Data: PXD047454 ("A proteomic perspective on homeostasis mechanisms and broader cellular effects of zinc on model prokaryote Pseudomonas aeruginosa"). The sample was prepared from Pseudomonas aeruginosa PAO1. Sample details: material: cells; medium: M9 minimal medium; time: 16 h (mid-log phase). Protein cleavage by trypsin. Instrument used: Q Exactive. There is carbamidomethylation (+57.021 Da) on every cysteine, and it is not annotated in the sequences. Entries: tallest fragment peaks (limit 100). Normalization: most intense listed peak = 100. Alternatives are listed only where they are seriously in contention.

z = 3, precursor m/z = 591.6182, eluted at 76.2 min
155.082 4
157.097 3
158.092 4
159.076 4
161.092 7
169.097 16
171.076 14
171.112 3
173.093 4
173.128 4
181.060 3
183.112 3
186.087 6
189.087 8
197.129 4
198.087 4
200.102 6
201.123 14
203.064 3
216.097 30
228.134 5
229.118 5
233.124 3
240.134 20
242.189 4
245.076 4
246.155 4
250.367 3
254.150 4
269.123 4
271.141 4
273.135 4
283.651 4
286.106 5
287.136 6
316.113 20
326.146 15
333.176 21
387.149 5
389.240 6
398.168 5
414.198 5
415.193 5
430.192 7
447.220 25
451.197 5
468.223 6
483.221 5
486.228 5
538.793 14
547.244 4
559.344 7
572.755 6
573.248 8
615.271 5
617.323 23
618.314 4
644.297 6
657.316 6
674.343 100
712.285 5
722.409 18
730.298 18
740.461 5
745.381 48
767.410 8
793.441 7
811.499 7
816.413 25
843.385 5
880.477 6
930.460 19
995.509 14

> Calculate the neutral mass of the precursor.
First m/z − 1.00728, then × 3: 1771.833 Da.

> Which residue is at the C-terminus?
Lysine, written K.

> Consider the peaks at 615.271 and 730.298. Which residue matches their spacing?
The gap equals 115.027 and corresponds to aspartate (D), which has a residue mass of 115.027.

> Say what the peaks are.
158.092	int. NA-CO
159.076	int. AS
171.112	int. GI
186.087	int. NA
198.087	b3-H2O
200.102	int. QA
201.123	int. DI-CO
216.097	b3
228.134	int. IN
229.118	int. DI
245.076	int. ED
269.123	int. ASQ-H2O
271.141	int. QAA
287.136	int. ASQ
316.113	int. AED
326.146	b4-H2O
333.176	y3
387.149	int. AAED
398.168	b5-NH3
414.198	int. DINA
415.193	b5
430.192	y4-NH3
447.220	y4
468.223	b6-H2O
486.228	b6
615.271	b7
617.323	y6
657.316	y7-NH3
674.343	y7
712.285	b8-H2O
730.298	b8
745.381	y8
816.413	y9
843.385	b9
930.460	y10

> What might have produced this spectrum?
  GASQAAEDINAAGGINGEK - 0.99

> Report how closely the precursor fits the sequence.
A theoretical m/z of 591.6185 puts the error at -0.5 ppm.